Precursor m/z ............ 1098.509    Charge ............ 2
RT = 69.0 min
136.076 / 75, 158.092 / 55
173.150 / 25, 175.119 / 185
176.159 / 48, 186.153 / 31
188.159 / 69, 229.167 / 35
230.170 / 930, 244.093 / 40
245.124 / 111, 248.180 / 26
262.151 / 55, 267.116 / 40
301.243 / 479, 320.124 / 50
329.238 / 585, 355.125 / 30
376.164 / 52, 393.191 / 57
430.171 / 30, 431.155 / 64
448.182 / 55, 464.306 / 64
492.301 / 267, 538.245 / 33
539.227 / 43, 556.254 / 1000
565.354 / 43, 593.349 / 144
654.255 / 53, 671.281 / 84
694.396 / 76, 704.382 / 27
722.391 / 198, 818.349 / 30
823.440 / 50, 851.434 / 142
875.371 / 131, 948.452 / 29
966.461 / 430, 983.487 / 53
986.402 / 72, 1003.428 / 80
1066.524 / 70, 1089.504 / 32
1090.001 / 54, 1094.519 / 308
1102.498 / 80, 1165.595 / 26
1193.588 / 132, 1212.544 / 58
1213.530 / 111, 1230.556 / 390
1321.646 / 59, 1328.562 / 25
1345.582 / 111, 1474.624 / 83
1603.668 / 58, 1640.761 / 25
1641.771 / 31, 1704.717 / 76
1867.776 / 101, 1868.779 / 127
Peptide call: (+229.16)-VYTEEDQVQGFDYMSR, 0.99
Modified residues: a TMT 6/10/11-plex tag on the N-terminus | Chemical formula: C93[13C]4H143N22[15N]O33S | Monoisotopic mass: 2195.0044 Da | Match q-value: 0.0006
Marked peaks:
136.076	Imm-Y
158.092	y1-NH3
175.119	y1
230.170	cleaved tag
244.093	int DQ
245.124	y2-NH3
262.151	y2
301.243	a1
320.124	int GFD
329.238	b1
376.164	y3-NH3
393.191	y3
448.182	int QGFD
464.306	a2
492.301	b2
538.245	y4-H2O
539.227	y4-NH3
556.254	y4
565.354	a3
593.349	b3
654.255	y5-NH3
671.281	y5
694.396	a4
704.382	b4-H2O
722.391	b4
818.349	y6
823.440	a5
851.434	b5
875.371	y7
948.452	b6-H2O
966.461	b6
986.402	y8-NH3
1003.428	y8
1066.524	a7
1089.504	precursor-H2O^2
1090.001	precursor-NH3^2
1094.519	b7
1102.498	y9
1165.595	a8
1193.588	b8
1212.544	y10-H2O
1213.530	y10-NH3
1230.556	y10
1321.646	b9
1328.562	y11-NH3
1345.582	y11
1474.624	y12
1603.668	y13
1640.761	b12
1641.771	b12 iso1
1704.717	y14
1867.776	y15
1868.779	y15 iso1

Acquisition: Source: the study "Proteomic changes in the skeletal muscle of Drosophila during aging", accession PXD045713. The sample was sourced from Drosophila melanogaster. Conditions of this sample: run type: fraction series; strain: w1118; material: thorax (skeletal muscle), male; mixed conditions: age 1 week and 8 weeks; fraction: 7. enzyme=trypsin. Mass spectrometer Orbitrap Fusion, fragmentation HCD.